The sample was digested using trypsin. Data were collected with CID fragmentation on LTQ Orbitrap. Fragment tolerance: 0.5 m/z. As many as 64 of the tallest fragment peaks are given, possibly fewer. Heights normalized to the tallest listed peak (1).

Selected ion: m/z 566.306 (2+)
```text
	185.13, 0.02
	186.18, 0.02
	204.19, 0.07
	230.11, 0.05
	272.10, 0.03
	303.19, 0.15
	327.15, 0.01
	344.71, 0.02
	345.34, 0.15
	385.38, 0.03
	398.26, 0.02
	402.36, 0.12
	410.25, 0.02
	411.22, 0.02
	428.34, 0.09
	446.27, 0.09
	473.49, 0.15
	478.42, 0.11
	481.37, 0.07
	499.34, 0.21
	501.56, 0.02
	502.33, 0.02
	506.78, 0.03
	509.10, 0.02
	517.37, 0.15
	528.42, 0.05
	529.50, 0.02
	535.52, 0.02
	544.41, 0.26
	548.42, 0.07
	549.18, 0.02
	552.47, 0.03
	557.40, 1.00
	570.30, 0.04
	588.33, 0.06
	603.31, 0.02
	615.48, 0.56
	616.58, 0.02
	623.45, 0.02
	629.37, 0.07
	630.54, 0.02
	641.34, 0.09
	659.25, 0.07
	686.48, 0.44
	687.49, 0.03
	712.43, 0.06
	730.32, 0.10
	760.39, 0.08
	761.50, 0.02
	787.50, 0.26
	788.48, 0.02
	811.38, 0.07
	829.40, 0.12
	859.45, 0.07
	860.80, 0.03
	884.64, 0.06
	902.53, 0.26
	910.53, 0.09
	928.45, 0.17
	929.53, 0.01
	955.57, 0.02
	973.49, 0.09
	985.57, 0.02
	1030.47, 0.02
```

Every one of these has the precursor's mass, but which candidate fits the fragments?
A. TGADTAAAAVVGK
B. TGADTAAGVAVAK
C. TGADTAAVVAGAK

It is A, TGADTAAAAVVGK.

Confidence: 99%
Peak labels:
204.19  y2
303.19  y3
402.36  y4
473.49  y5
544.41  y6
615.48  y7
686.48  y8
787.50  y9
902.53  y10
973.49  y11
230.11  b3
345.34  b4
446.27  b5
517.37  b6
588.33  b7
659.25  b8
730.32  b9
829.40  b10
928.45  b11
985.57  b12
884.64  y10-18
955.57  y11-18
478.42  y11-18^2+
428.34  b5-18
499.34  b6-18
570.30  b7-18
641.34  b8-18
712.43  b9-18
811.38  b10-18
910.53  b11-18
557.40  precursor-18^2+
616.58  y7 isotope
687.49  y8 isotope
788.48  y9 isotope
929.53  b11 isotope